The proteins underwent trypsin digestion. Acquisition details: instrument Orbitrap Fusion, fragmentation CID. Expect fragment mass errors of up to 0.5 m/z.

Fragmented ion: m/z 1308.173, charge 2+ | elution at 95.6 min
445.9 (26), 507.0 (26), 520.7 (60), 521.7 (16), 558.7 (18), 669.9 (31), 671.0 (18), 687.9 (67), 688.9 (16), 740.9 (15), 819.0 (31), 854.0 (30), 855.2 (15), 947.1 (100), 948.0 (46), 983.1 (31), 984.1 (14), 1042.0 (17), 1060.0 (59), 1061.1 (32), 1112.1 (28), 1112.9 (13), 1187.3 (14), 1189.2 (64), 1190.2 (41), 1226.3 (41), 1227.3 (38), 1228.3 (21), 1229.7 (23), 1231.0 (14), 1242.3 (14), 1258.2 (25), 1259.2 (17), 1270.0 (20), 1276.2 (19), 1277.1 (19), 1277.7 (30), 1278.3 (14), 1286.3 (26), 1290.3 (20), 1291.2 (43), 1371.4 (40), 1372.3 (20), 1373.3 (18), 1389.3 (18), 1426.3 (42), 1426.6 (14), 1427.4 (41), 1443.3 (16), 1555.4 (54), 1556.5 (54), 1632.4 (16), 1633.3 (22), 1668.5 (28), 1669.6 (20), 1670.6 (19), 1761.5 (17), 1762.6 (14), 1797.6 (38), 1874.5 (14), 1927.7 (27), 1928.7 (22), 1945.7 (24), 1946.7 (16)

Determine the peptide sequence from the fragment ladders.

Precursor: m/z 1308.173; charge: 2+; neutral mass: 2614.331 Da.

y ladder, starting at 19.018 for water plus a proton, read from the C-terminus:
y2 507.0: +488.0 = a gap that fits K(+229.16) + M (order open)
y4 740.9: +233.9 = a gap that fits A + Y, or F + S, or H + P, or M(+15.99) + S (order open)
y5 854.0: +113.1 = L/I
y6 983.1: +129.1 = E
y7 1112.1: +129.0 = E
y8 1226.3: +114.2 = N
y10 1426.3: +200.0 = a gap that fits A + E, or L/I + S, or T + V (order open)
y11 1555.4: +129.1 = E
y12 1668.5: +113.1 = L/I
y14 1927.7: +259.2 = a gap that fits C(+57.02) + V, or M + Q (order open)
Delta mass, final y ion to intact peptide (MH+): 687.6 = a gap that fits K(+229.16) + T, after taking off the terminal +229.16 (order open)

The b-ion series, read from the N-terminus, with a start of 1.007 (one proton):
b2 445.9: +444.9 = a gap that fits D + T, or E + S, after taking off the terminal +229.16 (order open)
b4 687.9: +242.0 = a gap that fits E + L/I, or N + Q (order open)
b5 819.0: +131.1 = M
b6 947.1: +128.1 = Q
b8 1189.2: +242.1 = a gap that fits E + L/I, or N + Q (order open)
b9 1276.2: +87.0 = S
b10 1389.3: +113.1 = L/I
b12 1632.4: +243.1 = a gap that fits D + Q, or E + N, or G + W, or R + S (order open)
b13 1761.5: +129.1 = E
b14 1874.5: +113.0 = L/I
b15 1945.7: +71.2 = A
From the last b ion to the whole peptide (MH+ - H2O): 651.6 = a gap of unknown composition

Given the precursor mass, the b ion at 1945.7 and the y ion at 507.0 break bonds that are 163.6 apart: Y

Partial sequence: [gap 444.9][gap 242.0]MQLESLNEELAY[gap 488.0]. Each L may be isoleucine.

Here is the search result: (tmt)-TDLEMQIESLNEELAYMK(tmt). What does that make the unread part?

444.9 Da is (tmt)-TD, whose residues add up to 445.238.
242.0 Da is LE, whose residues add up to 242.127.
488.0 Da is MK(tmt), whose residues add up to 488.298.
Whole peptide: calculated 2614.328 Da, measured 2614.331.

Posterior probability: 99%
Interpreted peaks:
  445.9 b2
  507.0 y2
  687.9 b4
  688.9 b4 isotope
  740.9 y4
  819.0 b5
  854.0 y5
  855.2 y5 isotope
  947.1 b6
  948.0 b6 isotope
  983.1 y6
  984.1 y6 isotope
  1112.1 y7
  1112.9 y7 isotope
  1189.2 b8
  1190.2 b8 isotope
  1226.3 y8
  1227.3 y8 isotope
  1258.2 b9-H2O
  1276.2 b9
  1277.1 b9 isotope
  1371.4 b10-H2O
  1389.3 b10
  1426.3 y10
  1555.4 y11
  1556.5 y11 isotope
  1632.4 b12
  1668.5 y12
  1669.6 y12 isotope
  1761.5 b13
  1762.6 b13 isotope
  1874.5 b14
  1927.7 y14
  1928.7 y14 isotope
  1945.7 b15
  1946.7 b15 isotope